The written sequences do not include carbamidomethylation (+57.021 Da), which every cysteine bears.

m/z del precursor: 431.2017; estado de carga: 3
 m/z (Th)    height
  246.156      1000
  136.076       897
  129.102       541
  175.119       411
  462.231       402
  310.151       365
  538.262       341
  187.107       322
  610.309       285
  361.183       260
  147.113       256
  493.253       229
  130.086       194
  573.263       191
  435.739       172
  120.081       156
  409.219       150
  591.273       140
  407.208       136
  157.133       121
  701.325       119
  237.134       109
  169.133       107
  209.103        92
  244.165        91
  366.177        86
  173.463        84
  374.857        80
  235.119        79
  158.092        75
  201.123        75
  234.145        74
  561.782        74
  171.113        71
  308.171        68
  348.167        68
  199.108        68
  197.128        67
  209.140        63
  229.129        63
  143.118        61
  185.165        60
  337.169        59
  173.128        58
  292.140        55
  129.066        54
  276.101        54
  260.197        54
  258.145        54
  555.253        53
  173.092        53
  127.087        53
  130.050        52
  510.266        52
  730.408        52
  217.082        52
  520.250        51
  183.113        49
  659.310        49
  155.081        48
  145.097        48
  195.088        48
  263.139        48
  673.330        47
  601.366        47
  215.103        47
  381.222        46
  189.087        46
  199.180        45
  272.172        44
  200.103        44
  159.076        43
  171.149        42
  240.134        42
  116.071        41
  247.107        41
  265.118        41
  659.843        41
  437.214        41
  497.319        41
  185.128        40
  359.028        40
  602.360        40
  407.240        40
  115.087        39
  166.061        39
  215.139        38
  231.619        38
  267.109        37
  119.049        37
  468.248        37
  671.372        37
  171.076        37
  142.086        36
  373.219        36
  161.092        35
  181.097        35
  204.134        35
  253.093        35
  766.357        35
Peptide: TAHVEYETDAR, confident
Calculated mass: 1290.5840 Da | Mass error: -0.6 ppm | Bond coverage: 9 of 10 | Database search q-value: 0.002 | Cleavage: one end was not made by the enzyme | Order not fixed by the main ion series: T1-A2
Fragment ions: {"175.119": "y1", "246.156": "y2", "361.183": "y3", "181.097": "y3²⁺", "462.231": "y4", "231.619": "y4²⁺", "591.273": "y5", "173.092": "b2", "310.151": "b3", "409.219": "b4", "538.262": "b5", "701.325": "b6", "158.092": "y1-NH3", "229.129": "y2-NH3", "573.263": "y5-H2O", "155.081": "b2-H2O", "292.140": "b3-H2O", "520.250": "b5-H2O", "145.097": "a2", "381.222": "a4", "510.266": "a5", "673.330": "a6", "189.087": "int. TD-CO", "209.103": "int. AH", "209.140": "int. HV-CO", "217.082": "int. TD", "237.134": "int. HV", "308.171": "int. AHV", "348.167": "int. HVE-H2O", "366.177": "int. HVE", "437.214": "int. AHVE", "136.076": "imm(Y)"}

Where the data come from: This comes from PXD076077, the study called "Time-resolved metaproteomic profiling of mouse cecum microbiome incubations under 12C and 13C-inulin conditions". Protein digestion was performed with trypsin. Spectra were acquired by HCD fragmentation; the instrument was Orbitrap Fusion.